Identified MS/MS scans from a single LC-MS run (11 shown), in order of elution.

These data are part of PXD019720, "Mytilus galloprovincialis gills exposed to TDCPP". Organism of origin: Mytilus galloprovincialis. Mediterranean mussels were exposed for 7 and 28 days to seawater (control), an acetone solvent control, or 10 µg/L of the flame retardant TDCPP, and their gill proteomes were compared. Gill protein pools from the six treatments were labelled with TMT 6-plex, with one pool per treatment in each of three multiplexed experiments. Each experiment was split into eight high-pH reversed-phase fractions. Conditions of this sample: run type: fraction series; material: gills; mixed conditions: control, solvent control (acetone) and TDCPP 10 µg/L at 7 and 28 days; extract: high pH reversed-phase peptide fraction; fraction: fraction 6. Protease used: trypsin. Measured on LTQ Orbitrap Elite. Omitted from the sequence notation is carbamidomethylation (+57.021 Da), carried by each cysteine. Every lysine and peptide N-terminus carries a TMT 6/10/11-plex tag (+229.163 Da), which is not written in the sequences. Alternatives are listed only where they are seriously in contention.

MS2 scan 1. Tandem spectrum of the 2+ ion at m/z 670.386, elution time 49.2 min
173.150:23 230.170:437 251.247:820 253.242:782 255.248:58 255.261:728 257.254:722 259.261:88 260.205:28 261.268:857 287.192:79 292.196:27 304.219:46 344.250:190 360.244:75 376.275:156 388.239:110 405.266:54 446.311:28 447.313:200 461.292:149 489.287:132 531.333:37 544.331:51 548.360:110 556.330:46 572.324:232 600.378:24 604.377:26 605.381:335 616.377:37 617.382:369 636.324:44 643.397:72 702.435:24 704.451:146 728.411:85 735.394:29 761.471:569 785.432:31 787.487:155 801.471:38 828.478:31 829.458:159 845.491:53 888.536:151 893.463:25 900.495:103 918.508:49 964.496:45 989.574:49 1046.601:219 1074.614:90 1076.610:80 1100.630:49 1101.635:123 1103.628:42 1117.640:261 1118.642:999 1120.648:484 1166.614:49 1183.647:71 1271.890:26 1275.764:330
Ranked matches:
  GTTM[+15.9949]VGTAK (90%)
Ion assignments:
173.150 23 ?
230.170 437 cleaved tag
251.247 820 ?
253.242 782 ?
255.248 58 ?
255.261 728 ?
257.254 722 ?
259.261 88 ?
260.205 28 ?
261.268 857 ?
287.192 79 b1+
292.196 27 ?
304.219 46 ?
344.250 190 ?
360.244 75 a2+
376.275 156 y1+
388.239 110 b2+
405.266 54 ?
446.311 28 ?
447.313 200 y2+
461.292 149 a3+
489.287 132 b3+
531.333 37 y3-NH3+
544.331 51 ?
548.360 110 y3+
556.330 46 ?
572.324 232 b4-CH4SO+
600.378 24 ?
604.377 26 ?
605.381 335 y4+
616.377 37 ?
617.382 369 ?
636.324 44 b4+
643.397 72 ?
702.435 24 ?
704.451 146 y5+
728.411 85 b6-CH4SO+
735.394 29 b5+
761.471 569 ?
785.432 31 ?
787.487 155 y6-CH4SO+
801.471 38 ?
828.478 31 ?
829.458 159 b7-CH4SO+
845.491 53 ?
888.536 151 y7-CH4SO+
893.463 25 b7+
900.495 103 b8-CH4SO+
918.508 49 ?
964.496 45 b8+
989.574 49 ?
1046.601 219 ?
1074.614 90 ?
1076.610 80 ?
1100.630 49 ?
1101.635 123 ?
1103.628 42 ?
1117.640 261 ?
1118.642 999 ?
1120.648 484 ?
1166.614 49 ?
1183.647 71 ?
1271.890 26 ?
1275.764 330 ?

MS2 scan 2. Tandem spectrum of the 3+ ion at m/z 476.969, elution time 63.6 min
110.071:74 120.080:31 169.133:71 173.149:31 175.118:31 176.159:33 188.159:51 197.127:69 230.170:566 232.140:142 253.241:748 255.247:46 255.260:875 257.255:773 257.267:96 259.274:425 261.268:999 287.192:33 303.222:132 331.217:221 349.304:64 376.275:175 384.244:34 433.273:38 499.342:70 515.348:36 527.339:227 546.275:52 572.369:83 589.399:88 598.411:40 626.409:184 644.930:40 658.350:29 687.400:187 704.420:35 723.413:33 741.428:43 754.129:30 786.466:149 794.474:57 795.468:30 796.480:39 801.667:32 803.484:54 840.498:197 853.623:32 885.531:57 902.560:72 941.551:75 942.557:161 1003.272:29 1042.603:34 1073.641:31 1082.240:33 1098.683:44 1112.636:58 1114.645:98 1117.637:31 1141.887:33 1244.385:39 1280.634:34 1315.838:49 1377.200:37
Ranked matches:
  TPVVVDGRK (99%)
Ion assignments:
110.071 74 ?
120.080 31 ?
169.133 71 ?
173.149 31 ?
175.118 31 ?
176.159 33 ?
188.159 51 ?
197.127 69 ?
230.170 566 cleaved tag
232.140 142 ?
253.241 748 ?
255.247 46 ?
255.260 875 ?
257.255 773 ?
257.267 96 ?
259.274 425 ?
261.268 999 ?
287.192 33 ?
303.222 132 a1+
331.217 221 b1+
349.304 64 ?
376.275 175 y1+
384.244 34 ?
433.273 38 ?
499.342 70 a3+
515.348 36 y2-NH3+
527.339 227 b3+
546.275 52 ?
572.369 83 y3-NH3+
589.399 88 y3+
598.411 40 a4+
626.409 184 b4+
644.930 40 ?
658.350 29 ?
687.400 187 y4-NH3+
704.420 35 y4+
723.413 33 ?
741.428 43 ?
754.129 30 ?
786.466 149 y5-NH3+
794.474 57 ?
795.468 30 ?
796.480 39 ?
801.667 32 ?
803.484 54 y5+
840.498 197 b6+
853.623 32 ?
885.531 57 y6-NH3+
902.560 72 y6+
941.551 75 ?
942.557 161 ?
1003.272 29 ?
1042.603 34 ?
1073.641 31 ?
1082.240 33 ?
1098.683 44 y8+
1112.636 58 ?
1114.645 98 ?
1117.637 31 ?
1141.887 33 ?
1244.385 39 ?
1280.634 34 ?
1315.838 49 ?
1377.200 37 ?

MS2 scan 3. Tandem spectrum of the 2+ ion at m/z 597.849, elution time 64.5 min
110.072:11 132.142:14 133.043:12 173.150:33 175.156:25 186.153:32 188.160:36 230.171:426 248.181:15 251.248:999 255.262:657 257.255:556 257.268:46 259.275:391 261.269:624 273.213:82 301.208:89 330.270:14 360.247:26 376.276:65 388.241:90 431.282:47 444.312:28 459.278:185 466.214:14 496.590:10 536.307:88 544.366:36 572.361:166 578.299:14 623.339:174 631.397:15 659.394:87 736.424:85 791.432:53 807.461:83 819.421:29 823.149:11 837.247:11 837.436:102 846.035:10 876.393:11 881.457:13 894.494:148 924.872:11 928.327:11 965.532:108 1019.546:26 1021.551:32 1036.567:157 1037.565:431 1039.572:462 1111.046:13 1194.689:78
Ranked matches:
  ASALSCK (99%)
Ion assignments:
110.072 11 ?
132.142 14 ?
133.043 12 immonium C(cam)
173.150 33 ?
175.156 25 ?
186.153 32 ?
188.160 36 ?
230.171 426 cleaved tag
248.181 15 ?
251.248 999 ?
255.262 657 ?
257.255 556 ?
257.268 46 ?
259.275 391 ?
261.269 624 ?
273.213 82 a1+
301.208 89 b1+
330.270 14 ?
360.247 26 a2+
376.276 65 y1+
388.241 90 b2+
431.282 47 a3+
444.312 28 ?
459.278 185 b3+
466.214 14 ?
496.590 10 ?
536.307 88 y2+
544.366 36 a4+
572.361 166 b4+
578.299 14 ?
623.339 174 y3+
631.397 15 a5+
659.394 87 b5+
736.424 85 y4+
791.432 53 a6+
807.461 83 y5+
819.421 29 b6+
823.149 11 ?
837.247 11 ?
837.436 102 ?
846.035 10 ?
876.393 11 ?
881.457 13 ?
894.494 148 y6+
924.872 11 ?
928.327 11 ?
965.532 108 ?
1019.546 26 ?
1021.551 32 ?
1036.567 157 ?
1037.565 431 ?
1039.572 462 ?
1111.046 13 ?
1194.689 78 precursor+

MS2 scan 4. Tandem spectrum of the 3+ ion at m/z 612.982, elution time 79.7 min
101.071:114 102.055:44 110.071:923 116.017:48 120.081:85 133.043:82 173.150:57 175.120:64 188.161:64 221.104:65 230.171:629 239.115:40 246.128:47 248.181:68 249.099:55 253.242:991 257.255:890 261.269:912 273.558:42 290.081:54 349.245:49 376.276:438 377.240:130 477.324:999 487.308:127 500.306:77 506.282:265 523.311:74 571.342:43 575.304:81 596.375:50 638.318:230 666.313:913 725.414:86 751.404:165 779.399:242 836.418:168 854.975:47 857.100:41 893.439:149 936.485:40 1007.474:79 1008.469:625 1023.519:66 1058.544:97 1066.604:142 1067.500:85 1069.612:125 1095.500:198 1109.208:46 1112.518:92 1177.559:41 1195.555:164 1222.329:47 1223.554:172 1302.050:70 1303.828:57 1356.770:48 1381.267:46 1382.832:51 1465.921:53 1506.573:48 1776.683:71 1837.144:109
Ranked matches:
  FECIGGDSQHTK (99%)
Ion assignments:
101.071 114 immonium Q
102.055 44 immonium E
110.071 923 immonium H
116.017 48 ?
120.081 85 immonium F
133.043 82 immonium C(cam)
173.150 57 ?
175.120 64 ?
188.161 64 ?
221.104 65 int HT-H2O
230.171 629 cleaved tag
239.115 40 int HT
246.128 47 ?
248.181 68 ?
249.099 55 ?
253.242 991 ?
257.255 890 ?
261.269 912 ?
273.558 42 ?
290.081 54 int EC
349.245 49 a1+
376.276 438 y1+
377.240 130 b1+
477.324 999 y2+
487.308 127 ?
500.306 77 ?
506.282 265 b2+
523.311 74 ?
571.342 43 ?
575.304 81 ?
596.375 50 y3-H2O+
638.318 230 a3+
666.313 913 b3+
725.414 86 y4-NH3+
751.404 165 a4+
779.399 242 b4+
836.418 168 b5+
854.975 47 ?
857.100 41 ?
893.439 149 b6+
936.485 40 ?
1007.474 79 ?
1008.469 625 b7+
1023.519 66 ?
1058.544 97 y8+
1066.604 142 ?
1067.500 85 a8+
1069.612 125 ?
1095.500 198 b8+
1109.208 46 ?
1112.518 92 ?
1177.559 41 ?
1195.555 164 ?
1222.329 47 ?
1223.554 172 b9+
1302.050 70 ?
1303.828 57 ?
1356.770 48 ?
1381.267 46 ?
1382.832 51 ?
1465.921 53 ?
1506.573 48 ?
1776.683 71 ?
1837.144 109 ?

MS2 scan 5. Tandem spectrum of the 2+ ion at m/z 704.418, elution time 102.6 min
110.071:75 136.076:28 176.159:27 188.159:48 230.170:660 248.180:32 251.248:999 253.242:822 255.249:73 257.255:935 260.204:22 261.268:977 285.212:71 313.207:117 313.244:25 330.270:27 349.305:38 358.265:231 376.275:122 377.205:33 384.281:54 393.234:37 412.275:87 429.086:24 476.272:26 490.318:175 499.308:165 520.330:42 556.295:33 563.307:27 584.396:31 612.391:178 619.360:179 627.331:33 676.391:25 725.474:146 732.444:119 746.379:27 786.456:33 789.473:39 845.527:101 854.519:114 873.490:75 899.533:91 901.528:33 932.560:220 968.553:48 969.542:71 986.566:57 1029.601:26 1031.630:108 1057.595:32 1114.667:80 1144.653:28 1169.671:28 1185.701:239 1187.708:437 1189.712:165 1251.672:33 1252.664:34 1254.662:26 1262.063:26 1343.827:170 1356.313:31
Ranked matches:
  M[+15.9949]VSLIENK (90%)
Ion assignments:
110.071 75 ?
136.076 28 ?
176.159 27 ?
188.159 48 ?
230.170 660 cleaved tag
248.180 32 ?
251.248 999 ?
253.242 822 ?
255.249 73 ?
257.255 935 ?
260.204 22 ?
261.268 977 ?
285.212 71 ?
313.207 117 ?
313.244 25 ?
330.270 27 ?
349.305 38 ?
358.265 231 y1-H2O+
376.275 122 y1+
377.205 33 b1+
384.281 54 ?
393.234 37 ?
412.275 87 b2-CH4SO+
429.086 24 ?
476.272 26 b2+
490.318 175 y2+
499.308 165 b3-CH4SO+
520.330 42 ?
556.295 33 ?
563.307 27 b3+
584.396 31 ?
612.391 178 b4-CH4SO+
619.360 179 y3+
627.331 33 ?
676.391 25 b4+
725.474 146 b5-CH4SO+
732.444 119 y4+
746.379 27 ?
786.456 33 ?
789.473 39 b5+
845.527 101 y5+
854.519 114 b6-CH4SO+
873.490 75 ?
899.533 91 ?
901.528 33 ?
932.560 220 y6+
968.553 48 ?
969.542 71 ?
986.566 57 ?
1029.601 26 ?
1031.630 108 y7+
1057.595 32 ?
1114.667 80 ?
1144.653 28 ?
1169.671 28 ?
1185.701 239 ?
1187.708 437 ?
1189.712 165 ?
1251.672 33 ?
1252.664 34 ?
1254.662 26 ?
1262.063 26 ?
1343.827 170 ?
1356.313 31 ?

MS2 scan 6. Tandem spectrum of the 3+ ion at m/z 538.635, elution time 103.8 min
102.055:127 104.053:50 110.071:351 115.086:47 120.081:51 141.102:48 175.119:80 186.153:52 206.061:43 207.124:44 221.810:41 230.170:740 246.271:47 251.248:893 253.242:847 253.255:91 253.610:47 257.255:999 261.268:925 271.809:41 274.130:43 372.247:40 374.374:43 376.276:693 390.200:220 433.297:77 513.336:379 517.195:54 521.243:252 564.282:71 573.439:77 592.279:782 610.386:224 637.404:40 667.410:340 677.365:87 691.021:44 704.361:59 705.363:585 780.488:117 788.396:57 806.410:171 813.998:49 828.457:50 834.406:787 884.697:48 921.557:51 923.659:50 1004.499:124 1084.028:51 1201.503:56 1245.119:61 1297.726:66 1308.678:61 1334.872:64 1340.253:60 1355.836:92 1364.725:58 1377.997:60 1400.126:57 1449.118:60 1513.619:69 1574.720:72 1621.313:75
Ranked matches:
  CMALELGPHK (99%)
Ion assignments:
102.055 127 immonium E
104.053 50 immonium M
110.071 351 immonium H
115.086 47 ?
120.081 51 ?
141.102 48 ?
175.119 80 ?
186.153 52 ?
206.061 43 ?
207.124 44 ?
221.810 41 ?
230.170 740 cleaved tag
246.271 47 ?
251.248 893 ?
253.242 847 ?
253.255 91 ?
253.610 47 ?
257.255 999 ?
261.268 925 ?
271.809 41 ?
274.130 43 ?
372.247 40 ?
374.374 43 ?
376.276 693 y1+
390.200 220 b1+
433.297 77 ?
513.336 379 y2+
517.195 54 ?
521.243 252 b2+
564.282 71 a3+
573.439 77 ?
592.279 782 b3+
610.386 224 y3+
637.404 40 ?
667.410 340 y4+
677.365 87 a4+
691.021 44 ?
704.361 59 ?
705.363 585 b4+
780.488 117 y5+
788.396 57 ?
806.410 171 a5+
813.998 49 ?
828.457 50 ?
834.406 787 b5+
884.697 48 ?
921.557 51 ?
923.659 50 ?
1004.499 124 ?
1084.028 51 ?
1201.503 56 ?
1245.119 61 ?
1297.726 66 ?
1308.678 61 ?
1334.872 64 ?
1340.253 60 ?
1355.836 92 ?
1364.725 58 ?
1377.997 60 ?
1400.126 57 ?
1449.118 60 ?
1513.619 69 ?
1574.720 72 ?
1621.313 75 ?

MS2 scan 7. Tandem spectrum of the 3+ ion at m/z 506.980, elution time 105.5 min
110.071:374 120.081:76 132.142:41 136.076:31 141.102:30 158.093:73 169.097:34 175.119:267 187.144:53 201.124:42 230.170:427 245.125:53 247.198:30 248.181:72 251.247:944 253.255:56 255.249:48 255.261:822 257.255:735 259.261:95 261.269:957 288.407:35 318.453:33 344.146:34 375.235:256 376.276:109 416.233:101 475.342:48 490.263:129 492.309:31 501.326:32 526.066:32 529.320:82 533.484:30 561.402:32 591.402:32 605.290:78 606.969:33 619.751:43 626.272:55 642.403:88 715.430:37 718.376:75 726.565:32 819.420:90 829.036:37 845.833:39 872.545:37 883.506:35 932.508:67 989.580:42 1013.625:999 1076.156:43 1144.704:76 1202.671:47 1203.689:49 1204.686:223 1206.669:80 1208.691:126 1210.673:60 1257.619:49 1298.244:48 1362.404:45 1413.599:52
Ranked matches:
  KLTLDDLSR (90%)
Ion assignments:
110.071 374 ?
120.081 76 ?
132.142 41 ?
136.076 31 ?
141.102 30 ?
158.093 73 y1-NH3+
169.097 34 ?
175.119 267 y1+
187.144 53 ?
201.124 42 ?
230.170 427 cleaved tag
245.125 53 y2-NH3+
247.198 30 ?
248.181 72 ?
251.247 944 ?
253.255 56 ?
255.249 48 ?
255.261 822 ?
257.255 735 ?
259.261 95 ?
261.269 957 ?
288.407 35 ?
318.453 33 ?
344.146 34 ?
375.235 256 y3+
376.276 109 ?
416.233 101 ?
475.342 48 ?
490.263 129 y4+
492.309 31 ?
501.326 32 ?
526.066 32 ?
529.320 82 ?
533.484 30 ?
561.402 32 ?
591.402 32 ?
605.290 78 y5+
606.969 33 ?
619.751 43 ?
626.272 55 ?
642.403 88 ?
715.430 37 ?
718.376 75 y6+
726.565 32 ?
819.420 90 y7+
829.036 37 ?
845.833 39 ?
872.545 37 ?
883.506 35 ?
932.508 67 y8+
989.580 42 ?
1013.625 999 ?
1076.156 43 ?
1144.704 76 b6+
1202.671 47 ?
1203.689 49 ?
1204.686 223 ?
1206.669 80 ?
1208.691 126 ?
1210.673 60 ?
1257.619 49 ?
1298.244 48 ?
1362.404 45 ?
1413.599 52 ?

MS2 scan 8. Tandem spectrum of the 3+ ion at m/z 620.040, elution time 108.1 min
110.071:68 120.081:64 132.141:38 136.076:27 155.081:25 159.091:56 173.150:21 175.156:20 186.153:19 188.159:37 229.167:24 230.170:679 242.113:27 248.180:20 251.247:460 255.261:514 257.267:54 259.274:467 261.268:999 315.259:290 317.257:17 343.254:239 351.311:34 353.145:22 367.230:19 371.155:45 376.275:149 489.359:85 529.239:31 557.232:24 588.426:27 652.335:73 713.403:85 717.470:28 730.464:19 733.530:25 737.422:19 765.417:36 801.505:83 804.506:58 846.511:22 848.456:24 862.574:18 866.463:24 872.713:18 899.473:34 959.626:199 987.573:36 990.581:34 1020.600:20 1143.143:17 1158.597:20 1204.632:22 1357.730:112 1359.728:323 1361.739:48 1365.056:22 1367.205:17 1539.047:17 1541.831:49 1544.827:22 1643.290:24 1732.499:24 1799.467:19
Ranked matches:
  IPGSEWPEKK (99%)
Ion assignments:
110.071 68 ?
120.081 64 ?
132.141 38 ?
136.076 27 ?
155.081 25 ?
159.091 56 immonium W
173.150 21 ?
175.156 20 ?
186.153 19 ?
188.159 37 ?
229.167 24 ?
230.170 679 cleaved tag
242.113 27 ?
248.180 20 ?
251.247 460 ?
255.261 514 ?
257.267 54 ?
259.274 467 ?
261.268 999 ?
315.259 290 a1+
317.257 17 ?
343.254 239 b1+
351.311 34 ?
353.145 22 ?
367.230 19 ?
371.155 45 ?
376.275 149 y1+
489.359 85 ?
529.239 31 ?
557.232 24 ?
588.426 27 ?
652.335 73 ?
713.403 85 b5+
717.470 28 ?
730.464 19 ?
733.530 25 y2+
737.422 19 ?
765.417 36 ?
801.505 83 ?
804.506 58 ?
846.511 22 ?
848.456 24 ?
862.574 18 y3+
866.463 24 ?
872.713 18 ?
899.473 34 b6+
959.626 199 y4+
987.573 36 ?
990.581 34 ?
1020.600 20 ?
1143.143 17 ?
1158.597 20 ?
1204.632 22 ?
1357.730 112 ?
1359.728 323 ?
1361.739 48 ?
1365.056 22 ?
1367.205 17 ?
1539.047 17 ?
1541.831 49 ?
1544.827 22 ?
1643.290 24 ?
1732.499 24 ?
1799.467 19 ?

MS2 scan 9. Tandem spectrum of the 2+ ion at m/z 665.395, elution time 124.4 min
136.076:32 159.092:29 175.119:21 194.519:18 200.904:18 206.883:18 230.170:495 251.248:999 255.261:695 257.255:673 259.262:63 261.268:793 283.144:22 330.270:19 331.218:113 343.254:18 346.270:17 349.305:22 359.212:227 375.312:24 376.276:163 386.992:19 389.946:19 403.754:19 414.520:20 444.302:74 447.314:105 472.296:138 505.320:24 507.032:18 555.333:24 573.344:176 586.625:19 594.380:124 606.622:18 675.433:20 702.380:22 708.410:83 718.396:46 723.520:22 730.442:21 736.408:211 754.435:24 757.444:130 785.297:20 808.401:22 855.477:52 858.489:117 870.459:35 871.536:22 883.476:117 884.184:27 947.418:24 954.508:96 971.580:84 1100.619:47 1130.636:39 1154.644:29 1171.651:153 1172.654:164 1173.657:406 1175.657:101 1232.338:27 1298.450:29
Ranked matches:
  EITYFAK (99%)
Ion assignments:
136.076 32 immonium Y
159.092 29 ?
175.119 21 ?
194.519 18 ?
200.904 18 ?
206.883 18 ?
230.170 495 cleaved tag
251.248 999 ?
255.261 695 ?
257.255 673 ?
259.262 63 ?
261.268 793 ?
283.144 22 ?
330.270 19 ?
331.218 113 a1+
343.254 18 ?
346.270 17 ?
349.305 22 ?
359.212 227 b1+
375.312 24 ?
376.276 163 y1+
386.992 19 ?
389.946 19 ?
403.754 19 ?
414.520 20 ?
444.302 74 a2+
447.314 105 y2+
472.296 138 b2+
505.320 24 ?
507.032 18 ?
555.333 24 b3-H2O+
573.344 176 b3+
586.625 19 ?
594.380 124 y3+
606.622 18 ?
675.433 20 ?
702.380 22 ?
708.410 83 a4+
718.396 46 b4-H2O+
723.520 22 ?
730.442 21 ?
736.408 211 b4+
754.435 24 ?
757.444 130 y4+
785.297 20 ?
808.401 22 ?
855.477 52 a5+
858.489 117 y5+
870.459 35 ?
871.536 22 ?
883.476 117 b5+
884.184 27 ?
947.418 24 ?
954.508 96 b6+
971.580 84 y6+
1100.619 47 ?
1130.636 39 ?
1154.644 29 ?
1171.651 153 ?
1172.654 164 ?
1173.657 406 ?
1175.657 101 ?
1232.338 27 ?
1298.450 29 ?

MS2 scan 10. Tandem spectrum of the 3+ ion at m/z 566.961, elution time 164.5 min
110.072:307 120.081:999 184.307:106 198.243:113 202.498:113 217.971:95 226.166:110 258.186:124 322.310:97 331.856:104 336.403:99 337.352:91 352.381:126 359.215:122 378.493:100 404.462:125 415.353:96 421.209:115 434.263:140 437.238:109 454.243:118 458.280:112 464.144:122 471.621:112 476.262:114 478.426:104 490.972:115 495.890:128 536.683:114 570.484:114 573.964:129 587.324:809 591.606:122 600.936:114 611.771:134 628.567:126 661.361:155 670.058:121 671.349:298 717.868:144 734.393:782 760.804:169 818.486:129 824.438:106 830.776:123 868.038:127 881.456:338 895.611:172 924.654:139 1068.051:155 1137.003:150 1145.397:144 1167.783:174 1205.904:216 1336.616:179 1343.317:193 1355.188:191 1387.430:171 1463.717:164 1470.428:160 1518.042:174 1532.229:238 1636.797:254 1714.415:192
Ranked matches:
  EVEFFFPSTGPGR (99%)
Ion assignments:
110.072 307 ?
120.081 999 immonium F
184.307 106 ?
198.243 113 ?
202.498 113 ?
217.971 95 ?
226.166 110 ?
258.186 124 ?
322.310 97 ?
331.856 104 ?
336.403 99 ?
337.352 91 ?
352.381 126 ?
359.215 122 b1+
378.493 100 ?
404.462 125 ?
415.353 96 ?
421.209 115 ?
434.263 140 ?
437.238 109 ?
454.243 118 ?
458.280 112 b2+
464.144 122 ?
471.621 112 ?
476.262 114 ?
478.426 104 ?
490.972 115 ?
495.890 128 ?
536.683 114 ?
570.484 114 ?
573.964 129 ?
587.324 809 b3+
591.606 122 ?
600.936 114 ?
611.771 134 ?
628.567 126 ?
661.361 155 ?
670.058 121 ?
671.349 298 y7+
717.868 144 ?
734.393 782 b4+
760.804 169 ?
818.486 129 ?
824.438 106 ?
830.776 123 ?
868.038 127 ?
881.456 338 b5+
895.611 172 ?
924.654 139 ?
1068.051 155 ?
1137.003 150 ?
1145.397 144 ?
1167.783 174 ?
1205.904 216 ?
1336.616 179 ?
1343.317 193 ?
1355.188 191 ?
1387.430 171 ?
1463.717 164 ?
1470.428 160 ?
1518.042 174 ?
1532.229 238 ?
1636.797 254 ?
1714.415 192 ?

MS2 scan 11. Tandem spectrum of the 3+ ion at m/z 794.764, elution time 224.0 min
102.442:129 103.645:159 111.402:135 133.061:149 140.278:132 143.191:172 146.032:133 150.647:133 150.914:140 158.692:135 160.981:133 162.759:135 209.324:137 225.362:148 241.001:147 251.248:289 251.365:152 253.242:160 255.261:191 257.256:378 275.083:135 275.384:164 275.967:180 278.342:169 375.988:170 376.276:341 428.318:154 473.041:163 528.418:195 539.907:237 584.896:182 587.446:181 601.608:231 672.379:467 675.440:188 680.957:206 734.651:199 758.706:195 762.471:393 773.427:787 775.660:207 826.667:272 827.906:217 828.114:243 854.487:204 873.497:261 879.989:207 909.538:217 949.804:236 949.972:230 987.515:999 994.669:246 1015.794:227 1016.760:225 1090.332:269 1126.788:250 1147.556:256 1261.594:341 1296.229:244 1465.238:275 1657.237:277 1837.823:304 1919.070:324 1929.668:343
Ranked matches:
  EVVDTVDCNLVFSWLK (99%)
Ion assignments:
102.442 129 ?
103.645 159 ?
111.402 135 ?
133.061 149 ?
140.278 132 ?
143.191 172 ?
146.032 133 ?
150.647 133 ?
150.914 140 ?
158.692 135 ?
160.981 133 ?
162.759 135 ?
209.324 137 ?
225.362 148 ?
241.001 147 ?
251.248 289 ?
251.365 152 ?
253.242 160 ?
255.261 191 ?
257.256 378 ?
275.083 135 ?
275.384 164 ?
275.967 180 ?
278.342 169 ?
375.988 170 ?
376.276 341 y1+
428.318 154 ?
473.041 163 ?
528.418 195 ?
539.907 237 ?
584.896 182 ?
587.446 181 ?
601.608 231 ?
672.379 467 b4+
675.440 188 y3+
680.957 206 ?
734.651 199 ?
758.706 195 ?
762.471 393 y4+
773.427 787 b5+
775.660 207 ?
826.667 272 ?
827.906 217 ?
828.114 243 ?
854.487 204 b6-H2O+
873.497 261 ?
879.989 207 ?
909.538 217 y5+
949.804 236 ?
949.972 230 ?
987.515 999 b7+
994.669 246 ?
1015.794 227 ?
1016.760 225 ?
1090.332 269 ?
1126.788 250 ?
1147.556 256 b8+
1261.594 341 b9+
1296.229 244 ?
1465.238 275 ?
1657.237 277 ?
1837.823 304 ?
1919.070 324 ?
1929.668 343 ?